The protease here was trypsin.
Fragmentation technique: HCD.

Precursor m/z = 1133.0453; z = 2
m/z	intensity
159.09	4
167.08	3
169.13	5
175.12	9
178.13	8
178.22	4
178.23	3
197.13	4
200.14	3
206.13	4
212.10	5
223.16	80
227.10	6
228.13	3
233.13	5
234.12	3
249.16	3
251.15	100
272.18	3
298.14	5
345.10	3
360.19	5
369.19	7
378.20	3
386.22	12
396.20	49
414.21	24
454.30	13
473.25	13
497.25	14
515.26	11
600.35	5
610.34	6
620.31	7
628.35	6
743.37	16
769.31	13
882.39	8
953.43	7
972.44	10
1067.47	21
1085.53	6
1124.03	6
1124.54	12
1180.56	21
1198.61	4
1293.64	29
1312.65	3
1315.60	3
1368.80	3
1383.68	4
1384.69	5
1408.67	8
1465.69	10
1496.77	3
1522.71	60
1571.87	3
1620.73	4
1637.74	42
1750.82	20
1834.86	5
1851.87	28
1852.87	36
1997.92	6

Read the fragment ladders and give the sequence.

The 2+ precursor ion, m/z 1133.0453, has neutral mass 2264.076 Da.

y ladder as read from the C-terminus, with water plus a proton (19.018) as the base:
y1 175.12: +156.10 = R
y3 386.22: +211.10 = a gap that fits N + P (order open)
y4 473.25: +87.03 = S
y5 620.31: +147.06 = F
y6 769.31: +149.00 = C(+45.99)
y7 882.39: +113.08 = L/I
y8 953.43: +71.04 = A
y9 1067.47: +114.04 = N
y10 1180.56: +113.09 = L/I
y11 1293.64: +113.08 = L/I
y12 1408.67: +115.03 = D
y13 1465.69: +57.02 = G
y14 1522.71: +57.02 = G
y15 1637.74: +115.03 = D
y16 1750.82: +113.08 = L/I
y17 1851.87: +101.05 = T
How far from the last y ion to MH+? 413.21 = an unresolved gap

We read the b series from the N-terminus, starting from a proton (1.007):
b2 251.15: +250.14 = a gap that fits H + L/I (order open)
b3 414.21: +163.06 = Y
b4 515.26: +101.05 = T
b5 628.35: +113.09 = L/I
b6 743.37: +115.02 = D
b(n) 972.44: +229.07 = a gap that fits D + N (order open)
b(n) 1085.53: +113.09 = L/I
b(n) 1198.61: +113.08 = L/I
b(n) 1312.65: +114.04 = N
b(n) 1383.68: +71.03 = A
b(n) 1496.77: +113.09 = L/I

Result: <250.14>YTLDGGDLLNALC[Methylthio]FS<211.10>R, incomplete where a mass is shown. L stands for leucine or isoleucine, which have the same mass.

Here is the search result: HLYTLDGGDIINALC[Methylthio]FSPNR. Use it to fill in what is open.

- HL: calculated 250.143, observed 250.14
- PN: calculated 211.096, observed 211.10
Total: 2264.072 Da calculated, 2264.076 Da from the precursor.

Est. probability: 99%
Assignments: y1 (175.12) | internal IN-CO (200.14) | internal PN (212.10) | a2 (223.16) | internal IN (228.13) | b2 (251.15) | internal DGGD (345.10) | internal LYT-H2O (360.19) | y3-NH3 (369.19) | internal LYT (378.20) | y3 (386.22) | b3-H2O (396.20) | b3 (414.21) | y4 (473.25) | b4-H2O (497.25) | b4 (515.26) | a5 (600.35) | b5-H2O (610.34) | y5 (620.31) | b5 (628.35) | b6 (743.37) | y6 (769.31) | y7 (882.39) | y8 (953.43) | b9 (972.44) | y9 (1067.47) | b10 (1085.53) | precursor-H2O++ (1124.03) | precursor-NH3++ (1124.54) | y10 (1180.56) | b11 (1198.61) | y11 (1293.64) | b12 (1312.65) | b13 (1383.68) | b13 M+1 (1384.69) | y12 (1408.67) | y13 (1465.69) | b14 (1496.77) | y14 (1522.71) | y15-NH3 (1620.73) | y15 (1637.74) | y16 (1750.82) | y17 (1851.87) | y17 M+1 (1852.87) | y18-NH3 (1997.92)